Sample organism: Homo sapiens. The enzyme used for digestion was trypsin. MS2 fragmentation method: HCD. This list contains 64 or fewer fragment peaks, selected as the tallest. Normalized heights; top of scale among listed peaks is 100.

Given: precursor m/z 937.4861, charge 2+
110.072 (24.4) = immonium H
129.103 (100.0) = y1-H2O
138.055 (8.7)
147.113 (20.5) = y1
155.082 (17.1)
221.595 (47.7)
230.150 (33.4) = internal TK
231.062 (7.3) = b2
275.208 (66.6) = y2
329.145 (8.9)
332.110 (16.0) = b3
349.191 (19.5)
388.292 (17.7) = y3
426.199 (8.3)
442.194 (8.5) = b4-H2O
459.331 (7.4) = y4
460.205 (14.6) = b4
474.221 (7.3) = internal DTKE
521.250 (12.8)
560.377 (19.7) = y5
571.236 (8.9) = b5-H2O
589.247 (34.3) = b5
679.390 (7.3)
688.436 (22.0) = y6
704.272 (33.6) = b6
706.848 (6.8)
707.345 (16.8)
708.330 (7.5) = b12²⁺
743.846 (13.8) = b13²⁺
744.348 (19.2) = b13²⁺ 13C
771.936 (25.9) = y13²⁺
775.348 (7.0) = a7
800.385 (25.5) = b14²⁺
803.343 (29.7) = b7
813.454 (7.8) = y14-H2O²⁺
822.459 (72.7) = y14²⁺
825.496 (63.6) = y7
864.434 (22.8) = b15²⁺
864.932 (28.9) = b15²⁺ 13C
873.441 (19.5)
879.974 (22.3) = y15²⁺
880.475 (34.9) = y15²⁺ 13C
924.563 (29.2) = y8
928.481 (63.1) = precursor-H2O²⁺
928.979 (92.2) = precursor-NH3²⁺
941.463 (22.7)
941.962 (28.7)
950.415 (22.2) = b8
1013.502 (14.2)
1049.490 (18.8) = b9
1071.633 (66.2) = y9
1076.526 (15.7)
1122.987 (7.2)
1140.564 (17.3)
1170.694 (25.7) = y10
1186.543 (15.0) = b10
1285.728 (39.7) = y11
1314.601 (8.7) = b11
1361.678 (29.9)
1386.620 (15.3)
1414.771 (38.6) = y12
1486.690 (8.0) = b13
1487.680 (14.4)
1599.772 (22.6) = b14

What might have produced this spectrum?
N[+0.9840]DTKEDVFVHQTAIKK
Confidence in the match: confident, 99%

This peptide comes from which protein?
Y-box-binding protein 1 (YBX1, P67809), residues 78 to 93; it is shared, with other genes numbering 1.